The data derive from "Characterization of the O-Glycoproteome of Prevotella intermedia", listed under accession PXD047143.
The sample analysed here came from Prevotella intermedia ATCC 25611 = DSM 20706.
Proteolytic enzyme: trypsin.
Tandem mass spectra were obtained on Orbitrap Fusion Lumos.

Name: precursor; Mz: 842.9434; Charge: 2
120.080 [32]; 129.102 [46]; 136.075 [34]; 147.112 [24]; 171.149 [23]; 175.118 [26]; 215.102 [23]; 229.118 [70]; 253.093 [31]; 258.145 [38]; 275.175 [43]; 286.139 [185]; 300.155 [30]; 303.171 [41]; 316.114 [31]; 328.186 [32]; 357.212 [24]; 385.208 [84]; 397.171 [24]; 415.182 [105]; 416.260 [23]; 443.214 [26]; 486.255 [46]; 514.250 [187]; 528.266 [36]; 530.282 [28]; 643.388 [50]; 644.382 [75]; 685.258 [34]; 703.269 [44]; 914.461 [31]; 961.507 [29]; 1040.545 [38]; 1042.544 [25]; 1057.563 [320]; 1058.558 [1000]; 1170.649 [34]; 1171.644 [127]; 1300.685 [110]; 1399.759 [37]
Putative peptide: ADVVEIPTTDVQ[+0.9840]LGAR, strong, 95%
Mods: deamidation on Q12; Error: +2.6 ppm; Precursor neutral mass: 1683.872 Da; Residues whose order the peaks leave open: A1-V3, T8-D10, V11-Q12, L13-A15
Labelled peaks: 175.12: y1, 416.26: y4, 644.38: y6, 961.51: y9, 1058.56: y10, 1171.64: y11, 1300.69: y12, 1399.76: y13, 286.14: b3, 385.21: b4, 514.25: b5, 1040.55: y10-H2O, 258.15: a3, 229.12: VE internal, 443.21: DVVE internal